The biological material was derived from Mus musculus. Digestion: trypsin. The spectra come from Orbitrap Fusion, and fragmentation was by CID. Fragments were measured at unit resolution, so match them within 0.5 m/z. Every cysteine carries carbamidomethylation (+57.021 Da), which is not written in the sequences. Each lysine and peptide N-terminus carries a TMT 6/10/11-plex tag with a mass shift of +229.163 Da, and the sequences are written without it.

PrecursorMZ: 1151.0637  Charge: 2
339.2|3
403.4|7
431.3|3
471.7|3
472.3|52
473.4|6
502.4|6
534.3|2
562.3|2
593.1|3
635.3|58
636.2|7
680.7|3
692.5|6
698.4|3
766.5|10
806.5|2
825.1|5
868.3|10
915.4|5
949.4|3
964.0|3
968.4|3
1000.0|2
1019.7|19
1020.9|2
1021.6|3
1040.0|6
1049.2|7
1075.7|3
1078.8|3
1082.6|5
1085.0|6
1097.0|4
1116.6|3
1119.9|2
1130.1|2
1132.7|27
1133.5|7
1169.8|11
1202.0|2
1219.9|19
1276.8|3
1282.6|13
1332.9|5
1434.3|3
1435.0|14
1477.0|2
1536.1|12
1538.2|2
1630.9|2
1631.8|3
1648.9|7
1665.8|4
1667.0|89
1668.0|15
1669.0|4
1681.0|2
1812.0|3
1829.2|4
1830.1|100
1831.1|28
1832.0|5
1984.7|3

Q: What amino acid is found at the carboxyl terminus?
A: D, that is, aspartate.

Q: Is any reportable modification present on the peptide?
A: Modifications to report: none.

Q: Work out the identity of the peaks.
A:
m/z 472.3: y5
m/z 635.3: y6 +Y
m/z 766.5: y7 +M
m/z 968.4: y9 +TT
m/z 1082.6: y11 +GG
m/z 1169.8: y12 +S
m/z 1282.6: y13 +L
m/z 1681.0: y17
m/z 692.5: b4
m/z 806.5: b5 +N
m/z 1019.7: b7 +NV
m/z 1132.7: b8 +L
m/z 1219.9: b9 +S
m/z 1276.8: b10 +G
m/z 1435.0: b12 +GT
m/z 1536.1: b13 +T
m/z 1667.0: b14 +M
m/z 1830.1: b15 +Y
m/z 1202.0: b9-18
m/z 1648.9: b14-18
m/z 1812.0: b15-18
m/z 473.4: y5 13C
m/z 636.2: y6 13C
m/z 1020.9: b7 13C
m/z 1133.5: b8 13C
m/z 1668.0: b14 13C
m/z 1831.1: b15 13C

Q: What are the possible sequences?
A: DLYANNVLSGGTTMYPGIAD
How sure: secure

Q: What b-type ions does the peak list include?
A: b4, b5, b7, b8, b9, b10, b12, b13, b14 and b15.